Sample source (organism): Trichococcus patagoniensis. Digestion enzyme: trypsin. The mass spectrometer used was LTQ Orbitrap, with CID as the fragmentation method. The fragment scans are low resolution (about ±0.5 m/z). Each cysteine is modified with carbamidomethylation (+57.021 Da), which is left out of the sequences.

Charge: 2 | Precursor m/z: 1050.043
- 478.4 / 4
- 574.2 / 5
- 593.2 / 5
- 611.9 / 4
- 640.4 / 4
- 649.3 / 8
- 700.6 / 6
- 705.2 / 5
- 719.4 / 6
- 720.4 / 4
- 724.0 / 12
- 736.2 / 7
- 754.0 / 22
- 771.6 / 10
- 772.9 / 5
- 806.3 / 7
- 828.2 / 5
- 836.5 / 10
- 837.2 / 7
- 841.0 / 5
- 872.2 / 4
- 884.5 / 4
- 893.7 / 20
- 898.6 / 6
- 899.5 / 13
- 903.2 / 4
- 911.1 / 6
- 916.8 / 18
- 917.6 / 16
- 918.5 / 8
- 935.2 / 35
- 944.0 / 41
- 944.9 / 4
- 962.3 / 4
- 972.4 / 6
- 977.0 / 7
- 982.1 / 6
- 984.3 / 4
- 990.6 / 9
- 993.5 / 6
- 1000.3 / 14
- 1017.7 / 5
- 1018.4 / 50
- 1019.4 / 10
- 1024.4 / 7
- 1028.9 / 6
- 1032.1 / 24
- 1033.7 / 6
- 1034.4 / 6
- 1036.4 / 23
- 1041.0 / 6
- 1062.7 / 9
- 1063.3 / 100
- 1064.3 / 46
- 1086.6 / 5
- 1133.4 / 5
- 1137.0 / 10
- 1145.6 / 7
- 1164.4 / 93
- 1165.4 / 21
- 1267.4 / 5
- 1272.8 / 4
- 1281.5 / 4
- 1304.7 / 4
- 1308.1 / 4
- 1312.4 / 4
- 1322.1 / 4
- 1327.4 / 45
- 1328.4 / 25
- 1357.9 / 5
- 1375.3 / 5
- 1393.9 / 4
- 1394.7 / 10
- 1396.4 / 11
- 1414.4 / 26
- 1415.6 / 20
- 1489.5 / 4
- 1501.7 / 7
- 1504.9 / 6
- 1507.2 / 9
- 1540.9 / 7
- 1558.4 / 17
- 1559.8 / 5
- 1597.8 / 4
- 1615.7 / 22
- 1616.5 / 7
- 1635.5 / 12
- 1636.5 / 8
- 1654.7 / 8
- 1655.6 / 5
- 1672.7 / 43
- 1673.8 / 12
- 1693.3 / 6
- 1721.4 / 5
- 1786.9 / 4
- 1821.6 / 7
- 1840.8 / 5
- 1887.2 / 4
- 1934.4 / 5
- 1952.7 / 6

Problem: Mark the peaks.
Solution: 593.2 (y5); 724.0 (y6 +M); 1063.3 (y9 +PEL); 1164.4 (y10 +T); 1327.4 (y11 +Y); 1414.4 (y12 +S); 1558.4 (y14 +GS); 1615.7 (y15 +G); 1672.7 (y16 +G); 893.7 (y17²⁺ +I); 944.0 (y18²⁺ +T); 993.5 (y19²⁺ +V); 935.2 (b10); 1036.4 (b11 +T); 1133.4 (b12 +P); 1375.3 (b14 +EL); 1635.5 (b16 +ME); 1952.7 (b19 +GFI); 1396.4 (y12-H2O); 1654.7 (y16-H2O); 1018.4 (b11-H2O); 1821.6 (b18-H2O); 1019.4 (b11-H2O isotope); 1064.3 (y9 isotope); 1165.4 (y10 isotope); 1328.4 (y11 isotope); 1415.6 (y12 isotope); 1616.5 (y15 isotope); 1636.5 (b16 isotope); 1673.8 (y16 isotope)

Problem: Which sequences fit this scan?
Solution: IVTIGGGSSYTPELMEGFIK (0.99)

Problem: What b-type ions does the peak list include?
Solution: b10, b11, b12, b14, b16 and b19.

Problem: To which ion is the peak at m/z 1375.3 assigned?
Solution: The ion at m/z 1375.3 is b14, corresponding to the first 14 residues (IVTIGGGSSYTPEL), charge 1+.

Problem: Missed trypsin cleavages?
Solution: No site was missed.

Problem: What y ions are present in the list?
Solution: y5, y6, y9, y10, y11, y12, y14, y15, y16, y17, y18 and y19.